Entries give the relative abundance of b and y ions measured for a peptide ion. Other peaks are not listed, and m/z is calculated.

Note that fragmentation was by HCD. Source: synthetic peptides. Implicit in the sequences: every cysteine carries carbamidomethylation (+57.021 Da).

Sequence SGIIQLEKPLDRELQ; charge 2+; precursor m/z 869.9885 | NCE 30
147.076:4 [y1]
258.145:5 [b3]
371.229:3 [b4]
499.287:6 [b5]
545.304:6 [y4]
612.372:2 [b6]
660.331:2 [y5]
684.878:3 [y11^2]
740.412:3 [b13^2]
741.414:4 [b7]
796.954:4 [b14^2]
797.962:2 [y13^2]
869.509:1 [b8]
870.468:100 [y7]
998.563:10 [y8]
1127.605:8 [y9]
1194.673:1 [b11]
1240.690:6 [y10]
1368.748:4 [y11]

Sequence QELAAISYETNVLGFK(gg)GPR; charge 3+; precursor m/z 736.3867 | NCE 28
175.119:2 [y1]
258.108:17 [b2]
272.172:6 [y2]
329.193:26 [y3]
359.703:3 [y5^2]
371.193:10 [b3]
388.214:3 [y6^2]
442.230:5 [b4]
444.756:11 [y7^2]
494.290:2 [y8^2]
513.267:8 [b5]
551.312:1 [y9^2]
571.331:15 [y4]
601.836:5 [y10^2]
626.351:13 [b6]
666.357:3 [y11^2]
713.383:5 [b7]
718.399:17 [y5]
747.889:5 [y12^2]
775.421:100 [y6]
791.405:17 [y13^2]
847.947:9 [y14^2]
876.446:2 [b8]
883.465:9 [y15^2]
888.505:79 [y7]
918.984:6 [y16^2]
975.526:3 [y17^2]
987.573:15 [y8]
1005.489:4 [b9]
1101.616:14 [y9]
1106.536:2 [b10]
1202.664:15 [y10]
1220.579:3 [b11]
1319.648:1 [b12]
1331.707:5 [y11]
1494.770:2 [y12]
1581.802:3 [y13]

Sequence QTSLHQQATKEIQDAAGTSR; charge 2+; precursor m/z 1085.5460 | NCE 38
175.119:9 [y1]
230.114:18 [b2]
420.220:6 [y4]
491.257:7 [y5]
562.294:100 [y6]
567.289:29 [b5]
677.321:22 [y7]
695.347:16 [b6]
805.380:31 [y8]
870.935:8 [y16^2]
918.464:33 [y9]
970.993:5 [y18^2]
1047.506:20 [y10]
1175.601:24 [y11]
1276.649:25 [y12]
1347.686:24 [y13]
1475.745:17 [y14]
1603.803:6 [y15]

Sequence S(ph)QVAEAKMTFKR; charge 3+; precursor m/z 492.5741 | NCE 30
175.119:12 [y1]
276.169:3 [y4^2]
296.064:4 [b2]
303.214:2 [y2]
341.689:5 [y5^2]
395.133:2 [b3]
405.736:4 [y6^2]
441.255:26 [y7^2]
450.282:7 [y3]
505.776:12 [y8^2]
541.295:100 [y9^2]
551.330:17 [y4]
590.829:78 [y10^2]
654.858:3 [y11^2]
682.370:22 [y5]
810.465:7 [y6]
881.503:6 [y7]
1010.545:3 [y8]

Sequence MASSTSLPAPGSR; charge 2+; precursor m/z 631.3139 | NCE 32
175.119:5 [y1]
203.085:13 [b2]
290.117:6 [b3]
292.661:1 [y6^2]
377.149:1 [b4]
416.225:13 [y4]
487.262:4 [y5]
584.315:100 [y6]
697.399:12 [y7]
784.431:23 [y8]
885.479:12 [y9]
972.511:10 [y10]
1059.543:17 [y11]
1130.580:4 [y12]

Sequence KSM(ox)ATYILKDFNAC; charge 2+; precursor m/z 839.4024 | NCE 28
179.048:100 [y1]
216.134:10 [b2]
250.086:48 [y2]
363.170:10 [b3]
364.129:19 [y3]
406.205:5 [b7^2]
434.207:14 [b4]
511.197:10 [y4]
535.254:19 [b5]
584.308:24 [b10^2]
657.842:24 [b11^2]
698.318:24 [b6]
714.863:24 [b12^2]
750.382:38 [b13^2]
754.319:43 [y6]
811.402:52 [b7]
867.403:43 [y7]
924.486:48 [b8]
980.487:24 [y8]
1052.581:10 [b9]
1143.550:19 [y9]
1167.608:10 [b10]
1244.598:10 [y10]
1314.676:10 [b11]
1315.635:14 [y11]
1549.703:10 [y13]

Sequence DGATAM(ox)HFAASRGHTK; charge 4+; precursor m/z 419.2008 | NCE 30
147.113:32 [y1]
173.056:97 [b2]
244.093:21 [b3]
248.160:27 [y2]
371.197:33 [y10^3]
378.709:7 [y7^2]
414.228:29 [y8^2]
420.208:42 [y11^3]
443.888:51 [y12^3]
477.570:60 [y13^3]
487.762:61 [y9^2]
501.249:6 [y14^3]
556.291:100 [y10^2]
629.809:35 [y11^2]
665.328:15 [y12^2]
756.411:8 [y7]
827.448:32 [y8]
974.517:24 [y9]